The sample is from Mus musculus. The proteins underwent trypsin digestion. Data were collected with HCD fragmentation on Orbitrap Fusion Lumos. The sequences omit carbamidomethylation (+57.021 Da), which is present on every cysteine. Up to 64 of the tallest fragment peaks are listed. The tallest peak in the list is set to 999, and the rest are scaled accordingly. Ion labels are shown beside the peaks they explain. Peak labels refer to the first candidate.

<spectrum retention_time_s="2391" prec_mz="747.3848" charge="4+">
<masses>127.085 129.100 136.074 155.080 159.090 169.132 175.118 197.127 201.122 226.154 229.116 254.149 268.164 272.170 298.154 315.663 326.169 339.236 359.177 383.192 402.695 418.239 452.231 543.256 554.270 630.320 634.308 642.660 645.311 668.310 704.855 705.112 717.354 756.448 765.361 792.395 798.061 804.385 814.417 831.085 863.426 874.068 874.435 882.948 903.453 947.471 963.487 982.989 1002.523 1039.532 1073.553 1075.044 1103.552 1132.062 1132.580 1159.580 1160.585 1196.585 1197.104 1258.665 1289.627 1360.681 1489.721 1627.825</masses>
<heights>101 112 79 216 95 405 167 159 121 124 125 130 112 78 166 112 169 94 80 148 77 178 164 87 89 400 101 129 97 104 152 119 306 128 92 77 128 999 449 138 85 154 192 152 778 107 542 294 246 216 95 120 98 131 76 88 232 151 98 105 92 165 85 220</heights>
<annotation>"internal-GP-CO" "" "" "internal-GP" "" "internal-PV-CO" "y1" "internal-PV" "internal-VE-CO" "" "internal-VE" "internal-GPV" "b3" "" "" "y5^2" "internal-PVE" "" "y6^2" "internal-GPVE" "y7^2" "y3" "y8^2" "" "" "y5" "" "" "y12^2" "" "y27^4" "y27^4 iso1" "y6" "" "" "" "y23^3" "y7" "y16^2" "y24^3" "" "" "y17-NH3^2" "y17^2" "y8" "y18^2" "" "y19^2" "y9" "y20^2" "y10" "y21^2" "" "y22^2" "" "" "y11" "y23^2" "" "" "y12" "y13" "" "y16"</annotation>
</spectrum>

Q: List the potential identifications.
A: IGPVEVENALAEHPAVAESAVVSSPDKDR - 0.99